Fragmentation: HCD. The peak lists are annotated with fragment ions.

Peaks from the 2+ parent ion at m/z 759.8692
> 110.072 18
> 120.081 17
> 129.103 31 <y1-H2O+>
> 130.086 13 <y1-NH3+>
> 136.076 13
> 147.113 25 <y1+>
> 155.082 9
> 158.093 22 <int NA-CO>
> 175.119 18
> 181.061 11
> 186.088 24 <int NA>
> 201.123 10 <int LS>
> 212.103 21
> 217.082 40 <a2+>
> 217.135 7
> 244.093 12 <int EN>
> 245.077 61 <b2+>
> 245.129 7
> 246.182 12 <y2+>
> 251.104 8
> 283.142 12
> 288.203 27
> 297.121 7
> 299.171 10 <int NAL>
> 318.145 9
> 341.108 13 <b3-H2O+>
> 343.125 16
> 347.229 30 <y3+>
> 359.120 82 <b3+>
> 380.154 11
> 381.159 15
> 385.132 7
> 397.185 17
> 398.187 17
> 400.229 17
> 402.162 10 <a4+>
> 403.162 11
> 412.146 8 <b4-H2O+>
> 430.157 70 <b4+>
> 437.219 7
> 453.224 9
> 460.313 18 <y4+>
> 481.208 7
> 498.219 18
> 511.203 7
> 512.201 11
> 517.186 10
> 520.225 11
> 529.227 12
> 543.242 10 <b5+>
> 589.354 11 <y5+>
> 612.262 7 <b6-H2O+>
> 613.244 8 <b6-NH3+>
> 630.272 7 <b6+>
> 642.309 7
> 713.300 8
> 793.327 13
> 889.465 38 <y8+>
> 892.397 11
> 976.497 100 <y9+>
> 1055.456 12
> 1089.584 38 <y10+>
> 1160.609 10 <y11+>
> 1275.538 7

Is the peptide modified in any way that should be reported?
No modification to report.

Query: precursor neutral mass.
1517.724 Da [(m/z − 1.00728) × 2].

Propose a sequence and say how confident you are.
  DENALSGNEELTVK, 99%